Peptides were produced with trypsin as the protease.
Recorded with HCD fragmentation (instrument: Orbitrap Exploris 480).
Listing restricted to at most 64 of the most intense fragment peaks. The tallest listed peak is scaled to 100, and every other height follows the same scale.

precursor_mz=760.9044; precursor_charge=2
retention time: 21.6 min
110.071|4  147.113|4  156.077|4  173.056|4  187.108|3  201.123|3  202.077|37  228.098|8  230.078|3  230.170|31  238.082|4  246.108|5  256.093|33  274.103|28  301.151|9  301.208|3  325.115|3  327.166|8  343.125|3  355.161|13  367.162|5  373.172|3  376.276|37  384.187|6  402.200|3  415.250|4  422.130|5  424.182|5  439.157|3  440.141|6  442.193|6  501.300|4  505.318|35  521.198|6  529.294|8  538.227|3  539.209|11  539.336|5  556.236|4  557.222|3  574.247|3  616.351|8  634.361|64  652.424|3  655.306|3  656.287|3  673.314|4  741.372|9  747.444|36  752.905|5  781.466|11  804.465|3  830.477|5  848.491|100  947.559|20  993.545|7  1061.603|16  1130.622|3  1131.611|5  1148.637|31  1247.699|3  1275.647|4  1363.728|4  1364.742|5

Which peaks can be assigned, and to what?
y1 +K[+229.1629]: 376.276
y2 +E: 505.318
y3 +E: 634.361
y4 +I: 747.444
y5 +T: 848.491
y6 +V: 947.559
y7 +N: 1061.603
y8 +S: 1148.637
y9 +V: 1247.699
b2 +DG: 173.056
b3 +T: 274.103
b4 +V: 373.172
b6 +SN: 574.247
b7 +V: 673.314
y3-H2O: 616.351
y5-H2O: 830.477
y8-H2O: 1130.622
y8-NH3: 1131.611
b3-H2O: 256.093
b4-H2O: 355.161
b5-H2O: 442.193
b6-H2O: 556.236
b6-NH3: 557.222
b7-H2O: 655.306
b7-NH3: 656.287
a3: 246.108
int. VS: 187.108
int. TV: 201.123
int. VSN: 301.151
int. TVSN: 402.200
cleaved tag: 230.170

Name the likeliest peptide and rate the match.
- DGTVSNVTIEEK[+229.1629] (0.99)

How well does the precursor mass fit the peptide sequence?
Expected m/z 760.9039; deviation +0.7 ppm.

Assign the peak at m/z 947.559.
m/z 947.559 is assigned as y6, that is, the last 6 residues (VTIEEK), charge 1+.